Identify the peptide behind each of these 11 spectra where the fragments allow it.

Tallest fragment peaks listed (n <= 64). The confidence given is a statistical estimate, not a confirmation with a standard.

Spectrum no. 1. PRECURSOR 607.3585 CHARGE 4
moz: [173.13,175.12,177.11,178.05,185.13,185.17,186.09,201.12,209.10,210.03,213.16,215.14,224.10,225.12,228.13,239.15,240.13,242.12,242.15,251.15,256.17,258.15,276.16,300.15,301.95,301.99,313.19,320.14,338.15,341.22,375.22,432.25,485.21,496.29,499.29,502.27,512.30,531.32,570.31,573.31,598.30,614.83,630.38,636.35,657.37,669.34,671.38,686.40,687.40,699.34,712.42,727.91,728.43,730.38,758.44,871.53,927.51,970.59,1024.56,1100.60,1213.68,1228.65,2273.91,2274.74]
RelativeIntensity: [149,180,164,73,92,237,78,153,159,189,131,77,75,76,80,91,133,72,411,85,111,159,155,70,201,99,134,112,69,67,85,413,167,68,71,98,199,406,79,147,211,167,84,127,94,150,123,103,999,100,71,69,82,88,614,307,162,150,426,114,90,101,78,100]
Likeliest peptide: IQKESGKASLADIIVLAGVVGVEK selected as M+2
Est. probability: 0.99
Runners-up: none found
Precursor neutral mass: 2425.405 Da (M+2 peak)
Order not fixed by the main ion series: I1-Q2, K3-E4, S5-D12, E23-K24
What each peak is:
mz,ion
173.13,int SL-28
177.11,b3-17(2+)
185.13,int LA
185.17,int IV-28
201.12,int SL
213.16,int IV
225.12,b2-17
228.13,int AGV
242.15,b2
256.17,int GVV
258.15,y2-18
276.16,y2
313.19,int GVVG
375.22,y3
432.25,y4
499.29,b4
531.32,y5
614.83,b12(2+)
630.38,y6
671.38,b13(2+)
687.40,y7
727.91,b14(2+)
728.43,y22(3+)
758.44,y8
871.53,y9
970.59,y10
1228.65,b12

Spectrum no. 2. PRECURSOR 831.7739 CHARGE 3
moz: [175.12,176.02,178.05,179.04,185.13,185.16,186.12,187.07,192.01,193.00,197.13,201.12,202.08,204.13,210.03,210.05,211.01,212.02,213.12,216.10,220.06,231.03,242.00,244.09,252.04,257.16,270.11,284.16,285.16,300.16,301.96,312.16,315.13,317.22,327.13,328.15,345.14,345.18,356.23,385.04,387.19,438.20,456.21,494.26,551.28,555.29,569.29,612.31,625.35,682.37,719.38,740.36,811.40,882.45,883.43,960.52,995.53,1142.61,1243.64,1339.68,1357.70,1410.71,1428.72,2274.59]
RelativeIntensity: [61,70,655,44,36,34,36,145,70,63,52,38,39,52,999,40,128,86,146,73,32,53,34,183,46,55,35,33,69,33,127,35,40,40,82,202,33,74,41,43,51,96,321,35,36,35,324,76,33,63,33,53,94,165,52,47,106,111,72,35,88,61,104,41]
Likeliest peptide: (fo)-IADQLIVGGGIANTFIAAQGHDVGK
Est. probability: 0.85
Runners-up: other (prob. 0.15)
Precursor neutral mass: 2492.300 Da
Order not fixed by the main ion series: I1-A2, V7-I11, H21-V23, G24-K25
What each peak is:
mz,ion
185.13,a2
186.12,y2-18
204.13,y2
213.12,b2
285.16,int GGGI
300.16,a3
315.13,int ADQ
328.15,b3
438.20,b4-18
456.21,b4
551.28,b5-18
555.29,y5
569.29,b5
612.31,y6
682.37,b6
740.36,y7
811.40,y8
882.45,y9
995.53,y10
1142.61,y11
1243.64,y12
1339.68,y13-18
1357.70,y13
1410.71,y14-18
1428.72,y14

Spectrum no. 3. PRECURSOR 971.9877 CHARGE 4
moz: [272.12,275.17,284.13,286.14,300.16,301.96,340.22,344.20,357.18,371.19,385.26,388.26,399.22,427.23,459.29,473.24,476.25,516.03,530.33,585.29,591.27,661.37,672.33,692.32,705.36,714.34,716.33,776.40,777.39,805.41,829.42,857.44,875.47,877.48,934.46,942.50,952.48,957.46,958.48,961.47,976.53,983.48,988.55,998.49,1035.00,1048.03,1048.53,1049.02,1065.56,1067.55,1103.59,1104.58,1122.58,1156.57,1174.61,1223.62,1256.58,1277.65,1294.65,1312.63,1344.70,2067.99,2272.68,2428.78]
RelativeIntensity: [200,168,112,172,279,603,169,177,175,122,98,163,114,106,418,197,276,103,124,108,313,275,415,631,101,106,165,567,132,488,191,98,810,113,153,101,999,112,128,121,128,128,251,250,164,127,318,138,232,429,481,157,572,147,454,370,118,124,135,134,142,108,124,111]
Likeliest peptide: ISLDEAM(ox)ASGHVKEQDLVQPFVEGLADIVDMAAIQK selected as M+1
Est. probability: 0.45
Runners-up: ISLDEAM(ox)ASGHVKEQDLVQ(deam)PFVEGLADIVDMAAIQK (prob. 0.20); ISLDEAM(ox)ASGHVKEQ(deam)DLVQPFVEGLADIVDMAAIQK (prob. 0.20)
A deamidated peptide is hard to tell from a heavier isotope of the unmodified one.
Precursor neutral mass: 3883.922 Da (M+1 peak)
What each peak is (first sequence):
mz,ion
275.17,y2
286.14,int VEG
300.16,int EGL
344.20,int PFV
357.18,int QDL
371.19,int EGLA
388.26,y3
399.22,int VEGL
459.29,y4
530.33,y5
661.37,y6
776.40,y7
857.44,y8-18
875.47,y8
961.47,b18-18(2+)
988.55,y9
1103.59,y10
1156.57,b21(2+)
1174.61,y11
1344.70,y13
2067.99,b19

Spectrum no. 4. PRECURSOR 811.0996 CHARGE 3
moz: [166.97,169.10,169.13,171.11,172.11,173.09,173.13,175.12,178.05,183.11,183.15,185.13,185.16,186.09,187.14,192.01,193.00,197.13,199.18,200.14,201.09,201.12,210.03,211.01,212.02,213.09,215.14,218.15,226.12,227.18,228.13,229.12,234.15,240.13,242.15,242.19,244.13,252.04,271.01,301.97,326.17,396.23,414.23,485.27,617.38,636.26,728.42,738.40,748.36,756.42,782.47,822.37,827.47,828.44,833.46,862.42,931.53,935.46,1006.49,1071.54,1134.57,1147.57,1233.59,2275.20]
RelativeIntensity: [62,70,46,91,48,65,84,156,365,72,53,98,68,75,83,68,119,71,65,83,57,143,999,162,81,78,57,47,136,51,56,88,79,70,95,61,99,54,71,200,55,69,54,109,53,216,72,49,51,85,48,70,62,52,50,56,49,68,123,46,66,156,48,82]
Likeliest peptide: GIDKAVTAAVEELKALSVPCSDSK
Est. probability: 0.90
Runners-up: none found
Precursor neutral mass: 2430.277 Da
Order not fixed by the main ion series: G1-I2, D3-K4, V6-A8, V10-L13, S17-V18, P19-D22, S23-K24
What each peak is:
mz,ion
171.11,b2
234.15,y2
396.23,b4-18
414.23,b4
485.27,b5
636.26,y6
756.42,b8
822.37,y8
827.47,b9
935.46,y9
1006.49,y10
1134.57,y11

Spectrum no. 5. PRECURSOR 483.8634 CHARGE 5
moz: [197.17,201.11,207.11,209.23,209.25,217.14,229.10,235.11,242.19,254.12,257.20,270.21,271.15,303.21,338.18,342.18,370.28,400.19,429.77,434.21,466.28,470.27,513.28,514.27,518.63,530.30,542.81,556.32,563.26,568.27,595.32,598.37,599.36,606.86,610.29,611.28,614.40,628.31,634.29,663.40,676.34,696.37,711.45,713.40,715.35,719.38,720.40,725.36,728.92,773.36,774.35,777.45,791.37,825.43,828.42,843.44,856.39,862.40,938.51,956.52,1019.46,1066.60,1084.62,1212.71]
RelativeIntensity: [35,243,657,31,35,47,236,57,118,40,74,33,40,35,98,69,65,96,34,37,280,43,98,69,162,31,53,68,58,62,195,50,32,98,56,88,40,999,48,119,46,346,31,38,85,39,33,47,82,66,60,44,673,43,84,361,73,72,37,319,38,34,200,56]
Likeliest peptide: not identified
Precursor neutral mass: 2414.281 Da

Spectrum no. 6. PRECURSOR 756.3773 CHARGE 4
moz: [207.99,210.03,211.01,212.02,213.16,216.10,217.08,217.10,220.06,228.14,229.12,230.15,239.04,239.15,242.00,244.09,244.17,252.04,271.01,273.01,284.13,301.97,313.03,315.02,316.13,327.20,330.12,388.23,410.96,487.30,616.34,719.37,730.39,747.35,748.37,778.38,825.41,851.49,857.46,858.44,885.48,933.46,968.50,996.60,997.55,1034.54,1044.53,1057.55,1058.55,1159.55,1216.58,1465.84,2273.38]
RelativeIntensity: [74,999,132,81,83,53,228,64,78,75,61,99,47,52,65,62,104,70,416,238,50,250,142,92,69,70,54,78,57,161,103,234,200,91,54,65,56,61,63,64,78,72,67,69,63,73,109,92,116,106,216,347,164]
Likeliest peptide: SELNEKLATAWEGFTKGDWQNEVNVR selected as M+1
Est. probability: 0.90
Runners-up: none found
Precursor neutral mass: 3021.480 Da (M+1 peak)
Order not fixed by the main ion series: S1-E2, L3-A8, T9-A10, W11-E12, G13-K16, N24-R26
What each peak is:
mz,ion
217.08,b2
388.23,y3
487.30,y4
616.34,y5
730.39,y6
825.41,y14(2+)
858.44,y7
885.48,b8
968.50,b9-18
1044.53,y8
1057.55,b10
1058.55,b10 isotope
1159.55,y9
1216.58,y10

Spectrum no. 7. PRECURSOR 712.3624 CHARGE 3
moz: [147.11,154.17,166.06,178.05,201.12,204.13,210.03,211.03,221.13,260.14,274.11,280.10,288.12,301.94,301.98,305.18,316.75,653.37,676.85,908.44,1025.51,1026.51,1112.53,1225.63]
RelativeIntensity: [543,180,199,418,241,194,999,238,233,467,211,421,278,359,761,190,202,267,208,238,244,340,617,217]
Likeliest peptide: MKTFSEAIISGEWKGYTGK selected as M+2
Est. probability: 0.90
Runners-up: none found
Precursor neutral mass: 2134.065 Da (M+2 peak)
Order not fixed by the main ion series: M1-K2, T3-I8, G11-W13, K14-Y16
What each peak is:
mz,ion
147.11,y1
204.13,y2
260.14,b2
288.12,int SEA
305.18,y3
653.37,y6
908.44,b8
1025.51,y9
1026.51,y9 isotope
1112.53,y10
1225.63,y11

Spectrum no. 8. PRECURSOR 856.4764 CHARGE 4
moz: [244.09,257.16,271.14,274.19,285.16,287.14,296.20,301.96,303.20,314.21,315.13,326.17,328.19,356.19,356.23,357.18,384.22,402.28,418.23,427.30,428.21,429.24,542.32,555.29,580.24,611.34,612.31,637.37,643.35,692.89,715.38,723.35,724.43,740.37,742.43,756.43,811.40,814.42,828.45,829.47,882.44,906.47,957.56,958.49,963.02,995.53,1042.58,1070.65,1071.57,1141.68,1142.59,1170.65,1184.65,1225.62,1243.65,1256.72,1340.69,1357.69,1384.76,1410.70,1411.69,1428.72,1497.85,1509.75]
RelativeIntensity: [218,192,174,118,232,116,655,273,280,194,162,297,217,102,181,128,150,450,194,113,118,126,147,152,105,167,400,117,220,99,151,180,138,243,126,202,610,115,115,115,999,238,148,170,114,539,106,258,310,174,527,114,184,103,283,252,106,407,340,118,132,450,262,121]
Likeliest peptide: LTVLDSLSKIADQLIVGGGIANTFIAAQGHDVGK selected as M+1
Est. probability: 0.99
Runners-up: none found
Precursor neutral mass: 3421.876 Da (M+1 peak)
Order not fixed by the main ion series: L1-V3, S6-L7, V16-I20, V32-K34
What each peak is:
mz,ion
244.09,int DQ
271.14,y8(3+)
285.16,int GGGI
287.14,int ANT
296.20,b3-18
303.20,y3
314.21,b3
315.13,int ADQ
356.19,int GIAN
357.18,int DQL
384.22,int IAAQ
418.23,y4
427.30,b4
428.21,int IADQ
429.24,int TVLD
542.32,b5
555.29,y5
611.34,b6-18
612.31,y6
692.89,b13(2+)
723.35,y7-17
724.43,b7-18
740.37,y7
742.43,b7
811.40,y8
829.47,b8
882.44,y9
906.47,y19(2+)
957.56,b9
963.02,y20(2+)
995.53,y10
1070.65,b10
1141.68,b11
1142.59,y11
1225.62,y12-18
1243.65,y12
1256.72,b12
1357.69,y13
1384.76,b13
1410.70,y14-18
1411.69,y14-17
1428.72,y14
1497.85,b14

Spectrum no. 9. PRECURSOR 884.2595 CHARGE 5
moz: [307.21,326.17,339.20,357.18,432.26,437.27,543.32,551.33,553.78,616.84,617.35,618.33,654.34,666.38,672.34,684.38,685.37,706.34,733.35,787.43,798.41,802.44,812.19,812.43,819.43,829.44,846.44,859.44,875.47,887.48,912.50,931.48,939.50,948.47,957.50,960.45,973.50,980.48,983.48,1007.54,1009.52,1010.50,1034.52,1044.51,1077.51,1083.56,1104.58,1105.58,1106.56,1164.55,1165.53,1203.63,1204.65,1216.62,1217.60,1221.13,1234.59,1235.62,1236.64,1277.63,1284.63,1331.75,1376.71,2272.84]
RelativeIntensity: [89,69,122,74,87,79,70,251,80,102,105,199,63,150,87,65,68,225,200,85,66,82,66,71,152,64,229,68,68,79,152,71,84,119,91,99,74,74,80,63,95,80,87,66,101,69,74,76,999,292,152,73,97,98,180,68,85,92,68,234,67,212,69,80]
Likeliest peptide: KPVVLQAHLDMVPQKNNDTVHDFTKDPIQPYIDGEWVK selected as M+2
Est. probability: 0.80
Runners-up: other (prob. 0.20)
Precursor neutral mass: 4416.261 Da (M+2 peak)
What each peak is:
mz,ion
307.21,b3-18
326.17,int DPI
339.20,int PIQ
432.26,y3
437.27,b8(2+)
551.33,b10(2+)
553.78,y9(2+)
616.84,b11(2+)
617.35,b11(2+) isotope
618.33,y5
666.38,b12(2+)
733.35,y6
846.44,y7
1104.58,p(4+)
1106.56,y9
1217.60,y10-17
1331.75,b12

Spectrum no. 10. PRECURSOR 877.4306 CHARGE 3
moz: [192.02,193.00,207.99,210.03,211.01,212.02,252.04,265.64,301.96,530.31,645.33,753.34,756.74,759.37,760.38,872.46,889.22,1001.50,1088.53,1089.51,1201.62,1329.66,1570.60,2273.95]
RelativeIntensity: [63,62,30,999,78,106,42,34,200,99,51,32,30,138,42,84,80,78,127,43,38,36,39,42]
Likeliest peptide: NANDGISVAQTTEGALSEINN(deam)NLQR
Est. probability: 0.85
Runners-up: other (prob. 0.15)
Precursor neutral mass: 2629.270 Da
Order not fixed by the main ion series: N1-A15, N22-R25
What each peak is:
mz,ion
530.31,y4
645.33,y5
759.37,y6
872.46,y7
1001.50,y8
1088.53,y9
1201.62,y10

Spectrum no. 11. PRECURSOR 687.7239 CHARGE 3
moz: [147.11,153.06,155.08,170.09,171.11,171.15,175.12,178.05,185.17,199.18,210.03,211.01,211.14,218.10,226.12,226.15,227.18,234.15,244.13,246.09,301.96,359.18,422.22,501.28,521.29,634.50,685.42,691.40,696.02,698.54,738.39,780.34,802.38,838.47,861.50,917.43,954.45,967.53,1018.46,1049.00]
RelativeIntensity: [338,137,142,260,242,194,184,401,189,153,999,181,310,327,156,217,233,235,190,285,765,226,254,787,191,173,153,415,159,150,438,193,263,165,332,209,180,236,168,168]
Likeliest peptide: KDELPKVM(ox)AGLGIAVVSTSK selected as M+2
Est. probability: 0.90
Runners-up: none found
Precursor neutral mass: 2060.150 Da (M+2 peak)
Order not fixed by the main ion series: K1-D2, E3-L11, G12-I13, A14-V15, S17-T18
What each peak is:
mz,ion
147.11,y1
226.12,b2-18
234.15,y2
244.13,b2
422.22,y4
521.29,y5
691.40,y7
861.50,y9

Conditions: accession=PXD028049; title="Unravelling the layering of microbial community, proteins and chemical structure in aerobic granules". The study asks which microbes and proteins occupy successive layers of aerobic granular sludge granules. Granules were gradually disintegrated with a cation exchange resin under defined shear, and the biomass released at successive steps was collected for sequencing and metaproteomics. Cleaved with trypsin. Instrument used: Q Exactive HF.